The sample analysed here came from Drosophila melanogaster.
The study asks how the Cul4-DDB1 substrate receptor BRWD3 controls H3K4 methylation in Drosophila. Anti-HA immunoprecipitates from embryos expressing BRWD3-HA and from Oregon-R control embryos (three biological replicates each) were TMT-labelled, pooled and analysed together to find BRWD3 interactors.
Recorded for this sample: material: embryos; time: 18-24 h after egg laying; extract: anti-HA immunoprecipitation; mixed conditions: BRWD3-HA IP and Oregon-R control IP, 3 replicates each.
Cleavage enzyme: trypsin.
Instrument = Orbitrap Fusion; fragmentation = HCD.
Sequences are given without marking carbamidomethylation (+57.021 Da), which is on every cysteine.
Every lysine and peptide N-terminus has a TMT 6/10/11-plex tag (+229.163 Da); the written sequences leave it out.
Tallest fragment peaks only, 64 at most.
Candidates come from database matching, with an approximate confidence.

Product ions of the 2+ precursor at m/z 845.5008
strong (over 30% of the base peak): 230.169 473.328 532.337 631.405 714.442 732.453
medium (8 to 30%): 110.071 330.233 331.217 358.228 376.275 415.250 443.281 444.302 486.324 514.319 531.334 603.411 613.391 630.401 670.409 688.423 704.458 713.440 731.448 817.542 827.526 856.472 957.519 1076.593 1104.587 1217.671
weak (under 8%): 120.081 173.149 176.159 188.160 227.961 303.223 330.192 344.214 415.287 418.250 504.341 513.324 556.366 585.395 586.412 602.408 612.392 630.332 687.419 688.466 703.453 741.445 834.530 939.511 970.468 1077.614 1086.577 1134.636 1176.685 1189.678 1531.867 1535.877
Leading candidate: QGVVGADTFIPK
ID confidence: 0.99
Not ruled out: nothing close
Calculated monoisotopic mass: 1688.9867 Da
Intensity explained: 40%
Cleavages seen: 11 of 11
Observed mass: 1688.987 Da
Fragment assignments: y_2 473.328, intact tag 230.169, b_4 613.391, b_3 514.319, b_7 856.472, b_9 1104.587, b_2 415.250, b_8 957.519, y_1 376.275, b_10 1217.671, b_1 358.228, a_3 486.324, a_9 1076.593, b_5 670.409, a_1 330.233, F immonium 120.081, b_6 741.445, a_4 585.395, y_5 834.530, a_10 1189.678, b_8-H2O 939.511, b_9-H2O 1086.577, y_8 1077.614, y_3 586.412, y_9 1176.685